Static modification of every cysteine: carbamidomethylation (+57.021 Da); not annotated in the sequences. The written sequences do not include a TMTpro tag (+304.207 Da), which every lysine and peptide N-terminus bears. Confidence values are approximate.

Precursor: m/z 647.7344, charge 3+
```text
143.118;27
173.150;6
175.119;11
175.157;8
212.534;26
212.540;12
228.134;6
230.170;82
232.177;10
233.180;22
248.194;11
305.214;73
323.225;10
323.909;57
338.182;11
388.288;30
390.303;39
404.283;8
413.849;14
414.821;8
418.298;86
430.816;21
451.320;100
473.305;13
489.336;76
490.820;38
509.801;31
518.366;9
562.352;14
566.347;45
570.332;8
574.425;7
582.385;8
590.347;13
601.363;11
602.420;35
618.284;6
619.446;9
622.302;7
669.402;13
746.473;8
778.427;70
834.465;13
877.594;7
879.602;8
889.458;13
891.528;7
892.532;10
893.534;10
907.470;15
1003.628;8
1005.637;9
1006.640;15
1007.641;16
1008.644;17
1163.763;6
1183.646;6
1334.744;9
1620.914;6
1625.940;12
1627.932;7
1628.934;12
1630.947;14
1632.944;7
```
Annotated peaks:
y1 451.320
y2 566.347
y4 778.427
y5 907.470
b1 418.298
b2 489.336
b3 602.420
b5 1163.763
b5 2+ 582.385
y5-H2O 889.458
a1 390.303
a3 574.425
int AIKE 746.473
tag ion 305.214
Candidates, best first:
- LAIKEPDDK (prob. 99%)
Intensity explained: 44%; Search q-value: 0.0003; Species: Rattus norvegicus; Residues whose order the peaks leave open: P6-D7

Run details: Sample organism: Rattus norvegicus. Conditions of this sample: material: whole brain. Proteolysis was carried out with trypsin. Fragment spectra were generated by HCD and measured on Orbitrap Fusion.